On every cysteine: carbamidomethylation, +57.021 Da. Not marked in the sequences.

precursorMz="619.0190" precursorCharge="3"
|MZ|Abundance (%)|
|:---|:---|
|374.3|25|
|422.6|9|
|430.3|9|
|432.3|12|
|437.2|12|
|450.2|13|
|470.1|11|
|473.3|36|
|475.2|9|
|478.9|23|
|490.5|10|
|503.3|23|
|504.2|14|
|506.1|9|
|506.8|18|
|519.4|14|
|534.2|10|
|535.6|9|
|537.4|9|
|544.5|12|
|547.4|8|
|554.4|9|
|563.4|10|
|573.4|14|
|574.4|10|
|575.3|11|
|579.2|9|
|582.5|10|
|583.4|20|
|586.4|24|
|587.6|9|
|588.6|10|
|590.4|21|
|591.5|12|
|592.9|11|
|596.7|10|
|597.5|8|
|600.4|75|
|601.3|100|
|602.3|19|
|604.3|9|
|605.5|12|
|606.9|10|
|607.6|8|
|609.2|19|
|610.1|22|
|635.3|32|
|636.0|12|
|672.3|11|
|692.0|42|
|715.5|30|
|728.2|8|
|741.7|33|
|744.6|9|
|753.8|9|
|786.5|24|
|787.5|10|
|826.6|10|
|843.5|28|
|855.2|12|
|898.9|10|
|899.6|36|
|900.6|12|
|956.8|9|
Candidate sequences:
1. [+26.0157]-IITTSDEILQELVNLK - 35%
2. something else - 65%
Peaks accounted for: 374.3 y3+ | 450.2 b8++ | 473.3 y4+ | 478.9 y8++ | 535.6 y9++ | 586.4 y5+ | 587.6 y5+ iso1 | 635.3 b11++ | 692.0 b12++ | 715.5 y6+ | 741.7 b13++ | 843.5 y7+ | 855.2 b15++ | 899.6 b8+ | 900.6 b8+ iso1

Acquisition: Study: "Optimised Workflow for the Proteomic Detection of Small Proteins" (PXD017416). Organism(s): Bacillus subtilis subsp. subtilis str. 168. The sample: strain: 168 trp+; material: cells (intracellular proteins); extract: Lys-C digest; method: LTQ Orbitrap Elite, CID. Fragment ions were generated by CID. MS2 resolution: low (0.5 m/z tolerance).